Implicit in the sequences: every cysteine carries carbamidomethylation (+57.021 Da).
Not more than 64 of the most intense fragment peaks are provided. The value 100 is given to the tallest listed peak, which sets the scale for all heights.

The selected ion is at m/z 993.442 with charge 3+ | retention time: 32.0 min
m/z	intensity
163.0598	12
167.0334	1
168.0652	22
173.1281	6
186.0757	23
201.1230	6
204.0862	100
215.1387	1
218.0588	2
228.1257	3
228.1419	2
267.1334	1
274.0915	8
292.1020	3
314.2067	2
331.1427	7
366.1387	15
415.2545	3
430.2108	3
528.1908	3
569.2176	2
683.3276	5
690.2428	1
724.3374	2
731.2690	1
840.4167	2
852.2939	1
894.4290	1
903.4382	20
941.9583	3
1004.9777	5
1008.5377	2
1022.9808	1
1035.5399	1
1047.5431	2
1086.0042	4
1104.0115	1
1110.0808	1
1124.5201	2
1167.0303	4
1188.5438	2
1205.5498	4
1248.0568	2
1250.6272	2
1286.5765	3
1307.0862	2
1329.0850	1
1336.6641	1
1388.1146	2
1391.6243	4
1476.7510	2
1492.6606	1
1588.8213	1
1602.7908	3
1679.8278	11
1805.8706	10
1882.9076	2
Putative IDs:
1. CGLVPVLAENYNK, glycosylated (about 1502 Da of glycan, composition uncertain) (90%)
Observed mass: 2977.304 Da
Explained peaks:
204.0862 → oxonium HexNAc
186.0757 → oxonium HexNAc-H2O
168.0652 → oxonium HexNAc-2H2O
366.1387 → oxonium HexHexNAc
1679.8278 → Y1
331.1427 → b3
528.1908 → oxonium Hex2HexNAc
430.2108 → b4
941.9583 → Y2²⁺
1476.7510 → Y0
218.0588 → b2
1882.9076 → Y2
840.4167 → Y1²⁺
1047.5431 → y9
1104.0115 → Y4²⁺
1022.9808 → Y3²⁺
1035.5399 → b10-H2O

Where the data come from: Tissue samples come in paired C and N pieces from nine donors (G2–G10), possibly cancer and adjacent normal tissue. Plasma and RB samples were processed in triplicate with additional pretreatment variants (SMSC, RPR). Sample details: material: serum. Cleavage enzyme: trypsin. Fragmentation type: HCD.